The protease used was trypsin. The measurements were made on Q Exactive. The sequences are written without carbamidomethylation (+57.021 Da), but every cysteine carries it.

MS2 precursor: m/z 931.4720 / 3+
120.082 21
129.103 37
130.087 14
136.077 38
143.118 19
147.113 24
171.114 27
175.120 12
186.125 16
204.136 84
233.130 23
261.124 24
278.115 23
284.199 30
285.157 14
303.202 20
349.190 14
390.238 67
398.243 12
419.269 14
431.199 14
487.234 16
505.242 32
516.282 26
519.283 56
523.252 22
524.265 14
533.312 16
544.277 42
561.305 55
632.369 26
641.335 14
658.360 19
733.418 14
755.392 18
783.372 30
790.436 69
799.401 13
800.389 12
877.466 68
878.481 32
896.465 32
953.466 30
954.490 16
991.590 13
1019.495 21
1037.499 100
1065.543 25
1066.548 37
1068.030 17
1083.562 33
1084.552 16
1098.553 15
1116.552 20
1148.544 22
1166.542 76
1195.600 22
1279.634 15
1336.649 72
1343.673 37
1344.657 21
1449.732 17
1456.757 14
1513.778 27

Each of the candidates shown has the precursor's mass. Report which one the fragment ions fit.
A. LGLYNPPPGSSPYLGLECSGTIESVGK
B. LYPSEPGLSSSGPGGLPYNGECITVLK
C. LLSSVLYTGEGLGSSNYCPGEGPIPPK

It is A, LGLYNPPPGSSPYLGLECSGTIESVGK. Totals of matched b and y ions: 25 for A, 2 for B and 2 for C.

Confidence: very high
Annotated peaks: 129.103 is y1-H2O; 130.087 is y1-NH3; 136.077 is Imm-Y; 143.118 is a2; 147.113 is y1; 171.114 is b2; 186.125 is y2-H2O; 204.136 is y2; 233.130 is internal PY-CO; 261.124 is internal PY; 278.115 is internal YN; 284.199 is b3; 303.202 is y3; 349.190 is internal PPPG; 390.238 is y4; 519.283 is y5; 523.252 is internal PPPGSS; 533.312 is a5; 544.277 is b5-NH3; 561.305 is b5; 632.369 is y6; 641.335 is b6-NH3; 658.360 is b6; 733.418 is y7; 790.436 is y8; 877.466 is y9; 1019.495 is y20++; 1037.499 is y10; 1065.543 is b11-H2O; 1068.030 is y21++; 1083.562 is b11; 1116.552 is y22++; 1148.544 is y11-H2O; 1166.542 is y11; 1279.634 is y12; 1336.649 is y13; 1343.673 is b13; 1449.732 is y14; 1456.757 is b14; 1513.778 is b15